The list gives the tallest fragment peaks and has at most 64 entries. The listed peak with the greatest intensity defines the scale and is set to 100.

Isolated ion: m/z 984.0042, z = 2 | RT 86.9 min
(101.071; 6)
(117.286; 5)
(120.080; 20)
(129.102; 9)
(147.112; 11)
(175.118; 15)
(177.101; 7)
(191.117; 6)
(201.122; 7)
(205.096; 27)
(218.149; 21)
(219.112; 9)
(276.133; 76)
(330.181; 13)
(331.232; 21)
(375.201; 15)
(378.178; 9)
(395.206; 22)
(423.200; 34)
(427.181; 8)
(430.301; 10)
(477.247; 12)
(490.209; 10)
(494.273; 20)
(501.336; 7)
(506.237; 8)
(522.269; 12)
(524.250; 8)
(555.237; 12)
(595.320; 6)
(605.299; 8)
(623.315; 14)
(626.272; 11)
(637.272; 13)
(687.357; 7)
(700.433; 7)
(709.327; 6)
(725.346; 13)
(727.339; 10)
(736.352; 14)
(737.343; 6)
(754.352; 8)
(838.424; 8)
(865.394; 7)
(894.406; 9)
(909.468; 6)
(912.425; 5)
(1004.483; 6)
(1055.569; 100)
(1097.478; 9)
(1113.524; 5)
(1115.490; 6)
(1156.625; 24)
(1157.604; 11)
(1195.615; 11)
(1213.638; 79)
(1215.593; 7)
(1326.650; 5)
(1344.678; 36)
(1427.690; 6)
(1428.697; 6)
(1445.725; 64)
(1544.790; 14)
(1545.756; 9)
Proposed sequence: GFAFVTMGTPEEAQAVIAK
Confidence: 99%
Elemental formula: C89H139N21O27S
Calculated mass: 1965.9870 Da
Mass error: +3.5 ppm
Intensity explained: 74%
Measured neutral mass: 1965.994 Da
Order taken from the database: G1-F2, P10-E12, A13-Q14
Peak annotations: 101.071 immonium Q, 120.080 immonium F, 129.102 y1-H2O, 147.112 y1, 177.101 a2, 191.117 FA-CO internal, 201.122 y2-NH3, 205.096 b2, 218.149 y2, 219.112 FA internal, 276.133 b3, 331.232 y3, 395.206 a4, 423.200 b4, 427.181 PEEA internal, 430.301 y4, 494.273 a5, 501.336 y5, 522.269 b5, 555.237 PEEAQ internal, 595.320 a6, 623.315 b6, 626.272 PEEAQA internal, 700.433 y7, 736.352 b7-H2O, 754.352 b7, 894.406 b9-H2O, 912.425 b9, 1055.569 y10, 1156.625 y11, 1213.638 y12, 1344.678 y13, 1428.697 y14-NH3, 1445.725 y14, 1544.790 y15

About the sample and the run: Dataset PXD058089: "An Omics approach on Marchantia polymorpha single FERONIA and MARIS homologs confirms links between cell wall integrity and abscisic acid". Biological source: Marchantia polymorpha. Recorded for this sample: run type: fraction series; material: thallus with rhizoids; pooled conditions: Tak-1, Tak-2, Mpfer-1, Mpmri-1; extract: strong cation exchange fractionation; fraction: SCX fraction 6. The proteins had been digested by trypsin. Acquired on Q Exactive Plus with HCD.